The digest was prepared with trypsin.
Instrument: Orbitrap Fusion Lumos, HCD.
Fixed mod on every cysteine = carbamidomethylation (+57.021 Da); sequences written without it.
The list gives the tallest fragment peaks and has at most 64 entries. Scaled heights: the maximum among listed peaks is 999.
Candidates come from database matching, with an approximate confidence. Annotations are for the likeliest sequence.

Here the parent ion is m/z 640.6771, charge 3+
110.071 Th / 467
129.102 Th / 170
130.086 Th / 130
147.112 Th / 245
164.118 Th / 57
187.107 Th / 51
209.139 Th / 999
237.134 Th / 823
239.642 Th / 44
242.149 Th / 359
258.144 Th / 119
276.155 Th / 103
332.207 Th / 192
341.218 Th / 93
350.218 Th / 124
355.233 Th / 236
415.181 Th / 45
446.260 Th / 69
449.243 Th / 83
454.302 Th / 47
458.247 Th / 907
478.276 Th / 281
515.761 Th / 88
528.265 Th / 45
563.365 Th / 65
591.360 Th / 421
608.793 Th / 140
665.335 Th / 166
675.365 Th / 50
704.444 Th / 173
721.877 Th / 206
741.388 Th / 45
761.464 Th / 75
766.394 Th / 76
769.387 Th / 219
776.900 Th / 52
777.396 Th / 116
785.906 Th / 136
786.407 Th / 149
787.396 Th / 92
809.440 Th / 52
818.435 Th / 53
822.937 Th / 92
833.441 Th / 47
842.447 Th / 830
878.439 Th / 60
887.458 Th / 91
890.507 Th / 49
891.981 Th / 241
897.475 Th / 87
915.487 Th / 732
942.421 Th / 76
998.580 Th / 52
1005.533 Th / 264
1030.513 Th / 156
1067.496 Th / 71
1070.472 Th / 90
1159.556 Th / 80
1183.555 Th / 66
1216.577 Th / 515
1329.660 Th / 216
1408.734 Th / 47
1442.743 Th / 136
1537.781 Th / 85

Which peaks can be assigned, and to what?
y1 +K 147.112, y2 +E 276.155, y4 +GL 446.260, y7 +SRE 818.435, y8 +P 915.487, y8 2+ 458.247, y9 +D 1030.513, y9 2+ 515.761, y10 +E 1159.556, y11 +G 1216.577, y11 2+ 608.793, y12 +L 1329.660, y12 2+ 665.335, y13 +L 1442.743, y13 2+ 721.877, y14 2+ +Q 785.906, y15 2+ +L 842.447, y16 2+ +V 891.981, b2 +HV 237.134, b3 +L 350.218, b4 +Q 478.276, b4 2+ 239.642, b5 +L 591.360, b6 +L 704.444, b7 +G 761.464, b8 +E 890.507, b9 +D 1005.533, b14 2+ 766.394, b15 2+ +L 822.937, b16 2+ +E 887.458, y1-H2O 129.102, y1-NH3 130.086, y2-H2O 258.144, y8-H2O 897.475, y8-H2O 2+ 449.243, y14-H2O 2+ 776.900, y14-NH3 2+ 777.396, y15-H2O 2+ 833.441, b3-H2O 332.207, a2 209.139, a5 563.365, int LQ 242.149, int VLQ 341.218, int LQL 355.233, int LGED 415.181, int VLQL 454.302, imm(H) 110.071, y14 2+ M+1 786.407

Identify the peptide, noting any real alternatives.
HVLQLLGEDPSREGLEK - 0.99